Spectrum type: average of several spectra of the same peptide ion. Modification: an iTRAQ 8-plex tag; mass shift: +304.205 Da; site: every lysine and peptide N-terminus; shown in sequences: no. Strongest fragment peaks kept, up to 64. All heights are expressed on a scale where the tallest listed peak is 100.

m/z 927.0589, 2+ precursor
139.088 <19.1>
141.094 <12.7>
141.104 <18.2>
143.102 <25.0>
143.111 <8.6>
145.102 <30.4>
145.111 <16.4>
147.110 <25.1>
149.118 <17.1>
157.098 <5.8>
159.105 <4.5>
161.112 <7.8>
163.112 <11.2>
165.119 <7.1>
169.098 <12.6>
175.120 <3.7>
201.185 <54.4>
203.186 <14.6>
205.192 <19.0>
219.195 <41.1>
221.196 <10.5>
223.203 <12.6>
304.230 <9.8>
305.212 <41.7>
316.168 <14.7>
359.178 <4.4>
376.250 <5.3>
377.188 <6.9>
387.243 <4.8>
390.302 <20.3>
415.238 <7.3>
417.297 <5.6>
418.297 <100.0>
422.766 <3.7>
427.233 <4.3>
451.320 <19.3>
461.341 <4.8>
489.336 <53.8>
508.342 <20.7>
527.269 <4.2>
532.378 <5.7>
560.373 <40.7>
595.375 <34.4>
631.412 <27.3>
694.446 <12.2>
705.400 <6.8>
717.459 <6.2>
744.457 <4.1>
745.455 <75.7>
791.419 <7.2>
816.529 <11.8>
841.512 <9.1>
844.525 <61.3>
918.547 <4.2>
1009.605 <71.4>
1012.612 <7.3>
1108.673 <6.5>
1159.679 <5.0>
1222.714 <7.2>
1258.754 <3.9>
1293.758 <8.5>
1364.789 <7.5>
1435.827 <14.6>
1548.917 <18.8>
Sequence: IAAANVPAFVSGK 99%
Chemical formula: C71[13C]14H141N21[15N]2O22; Explained intensity: 63%; Backbone bonds with an ion: 11 of 12; Organism: Escherichia coli; Order taken from the database: P7-A8
Fragment ions:
451.32	y1
508.34	y2
595.38	y3
694.45	y4
841.51	y5
1009.61	y7
1108.67	y8
1222.71	y9
1293.76	y10
1364.79	y11
1435.83	y12
418.30	b1
489.34	b2
560.37	b3
631.41	b4
745.46	b5
844.53	b6
1012.61	b8
1159.68	b9
1258.75	b10
390.30	a1
461.34	a2
532.38	a3
717.46	a5
816.53	a6
918.55	prec-NH3(2+)
141.10	internal PA-CO
169.10	internal PA
316.17	internal PAF
415.24	internal VPAF
305.21	tag ion

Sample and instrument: Species sampled: Escherichia coli. Fragmentation: HCD.